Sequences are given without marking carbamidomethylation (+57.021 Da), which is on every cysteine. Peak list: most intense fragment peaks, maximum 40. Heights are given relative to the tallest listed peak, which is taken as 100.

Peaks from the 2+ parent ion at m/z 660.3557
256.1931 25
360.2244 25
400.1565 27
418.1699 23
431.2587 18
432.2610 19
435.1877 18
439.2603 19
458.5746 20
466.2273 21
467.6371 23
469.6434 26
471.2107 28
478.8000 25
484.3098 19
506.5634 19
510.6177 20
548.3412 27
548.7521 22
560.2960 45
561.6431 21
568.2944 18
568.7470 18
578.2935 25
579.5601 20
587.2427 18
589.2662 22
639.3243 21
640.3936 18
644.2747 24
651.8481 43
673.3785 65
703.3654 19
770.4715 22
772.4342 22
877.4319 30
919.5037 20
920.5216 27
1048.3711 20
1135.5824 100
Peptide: ALTDFVIENLGK
Probability correct: 90%
Also possible: none close
Elemental formula: C60H98N14O19
Precursor error: -12.4 ppm
Bonds covered: 5 of 11
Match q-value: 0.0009
Annotated peaks:
256.1931 25 ?
360.2244 25 internal FVI
400.1565 27 ?
418.1699 23 ?
431.2587 18 y4+
432.2610 19 ?
435.1877 18 ?
439.2603 19 ?
458.5746 20 ?
466.2273 21 ?
467.6371 23 ?
469.6434 26 ?
471.2107 28 ?
478.8000 25 ?
484.3098 19 ?
506.5634 19 ?
510.6177 20 ?
548.3412 27 ?
548.7521 22 ?
560.2960 45 y5+
561.6431 21 ?
568.2944 18 y10++
568.7470 18 ?
578.2935 25 ?
579.5601 20 ?
587.2427 18 ?
589.2662 22 ?
639.3243 21 ?
640.3936 18 ?
644.2747 24 ?
651.8481 43 parent-NH3++
673.3785 65 y6+
703.3654 19 ?
770.4715 22 ?
772.4342 22 ?
877.4319 30 ?
919.5037 20 y8+
920.5216 27 ?
1048.3711 20 ?
1135.5824 100 y10+

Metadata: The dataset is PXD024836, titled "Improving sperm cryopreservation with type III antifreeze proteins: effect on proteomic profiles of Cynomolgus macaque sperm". Digestion: trypsin. The spectra were recorded on timsTOF Pro.